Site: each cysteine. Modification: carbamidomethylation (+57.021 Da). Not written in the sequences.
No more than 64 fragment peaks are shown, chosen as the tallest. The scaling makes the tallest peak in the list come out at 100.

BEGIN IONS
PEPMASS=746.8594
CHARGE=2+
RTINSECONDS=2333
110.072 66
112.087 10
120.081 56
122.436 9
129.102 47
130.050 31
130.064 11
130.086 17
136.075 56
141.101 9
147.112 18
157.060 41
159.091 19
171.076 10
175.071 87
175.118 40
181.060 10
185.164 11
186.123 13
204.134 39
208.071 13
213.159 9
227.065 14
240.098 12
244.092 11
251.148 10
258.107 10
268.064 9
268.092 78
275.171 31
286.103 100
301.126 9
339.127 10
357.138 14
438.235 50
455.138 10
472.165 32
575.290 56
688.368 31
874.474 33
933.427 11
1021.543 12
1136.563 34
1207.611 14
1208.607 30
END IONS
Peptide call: [Acetyl]-DQADFSVLHYAGK
Chance of being right: 65%
Alternatives: something unlisted (confidence 35%)
Observed mass: 1491.704 Da
Peaks accounted for:
H immonium	110.07
F immonium	120.08
y1-H2O+	129.10
a1+	130.05
y1-NH3+	130.09
Y immonium	136.08
y1+	147.11
internal-VL-CO	185.16
y2-H2O+	186.12
y2+	204.13
internal-VL	213.16
internal-LH	251.15
a2+	258.11
b2-H2O+	268.09
y3+	275.17
b2+	286.10
internal-HY	301.13
b3-H2O+	339.13
b3+	357.14
y4+	438.24
b4-NH3+	455.14
b4+	472.17
y5+	575.29
y6+	688.37
y8+	874.47
y9+	1021.54
y10+	1136.56
y11+	1207.61

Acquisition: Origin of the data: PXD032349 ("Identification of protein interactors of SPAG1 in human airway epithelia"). Taxonomy: Homo sapiens. The proteins were cleaved with trypsin. Instrument: Q Exactive HF; fragmentation: HCD.